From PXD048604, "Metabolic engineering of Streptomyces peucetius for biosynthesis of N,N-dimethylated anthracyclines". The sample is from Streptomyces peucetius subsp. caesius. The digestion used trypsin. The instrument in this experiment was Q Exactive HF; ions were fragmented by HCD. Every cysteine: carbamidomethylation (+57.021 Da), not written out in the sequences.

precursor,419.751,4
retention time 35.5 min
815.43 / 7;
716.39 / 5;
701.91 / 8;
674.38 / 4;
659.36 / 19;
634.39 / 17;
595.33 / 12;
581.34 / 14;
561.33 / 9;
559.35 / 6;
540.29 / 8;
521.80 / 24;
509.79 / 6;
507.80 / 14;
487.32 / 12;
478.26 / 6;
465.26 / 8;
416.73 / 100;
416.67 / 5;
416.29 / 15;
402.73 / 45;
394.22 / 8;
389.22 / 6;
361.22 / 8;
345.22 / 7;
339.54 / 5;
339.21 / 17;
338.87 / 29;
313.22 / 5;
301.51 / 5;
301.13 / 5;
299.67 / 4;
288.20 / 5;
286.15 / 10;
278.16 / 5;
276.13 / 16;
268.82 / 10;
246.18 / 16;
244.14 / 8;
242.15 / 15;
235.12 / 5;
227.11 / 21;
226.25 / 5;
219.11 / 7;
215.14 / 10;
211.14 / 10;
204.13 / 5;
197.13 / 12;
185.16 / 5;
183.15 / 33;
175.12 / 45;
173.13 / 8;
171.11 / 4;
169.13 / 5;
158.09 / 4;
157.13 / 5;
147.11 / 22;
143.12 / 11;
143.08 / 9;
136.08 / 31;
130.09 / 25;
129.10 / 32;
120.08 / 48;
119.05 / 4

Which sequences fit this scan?
SRPTRPHPLFAGLVK
Probability: 0.99

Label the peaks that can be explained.
120.08 (immonium F), 129.10 (y(1)-H2O), 130.09 (y(1)-NH3), 143.12 (int. GL-CO), 147.11 (y(1)), 171.11 (int. GL), 183.15 (int. PL-CO), 211.14 (int. PL), 219.11 (int. FA), 227.11 (b(2)-NH3), 235.12 (int. PH), 242.15 (int. AGL), 244.14 (b(2)), 246.18 (y(2)), 276.13 (int. FAG), 278.16 (b(7)^3+), 299.67 (b(5)^2+), 389.22 (int. LFAG), 416.29 (y(4)), 416.73 (b(7)^2+), 465.26 (b(8)^2+), 487.32 (y(5)), 521.80 (b(9)^2+), 595.33 (b(10)^2+), 634.39 (y(6)), 659.36 (b(12)^2+), 815.43 (b(7)-NH3)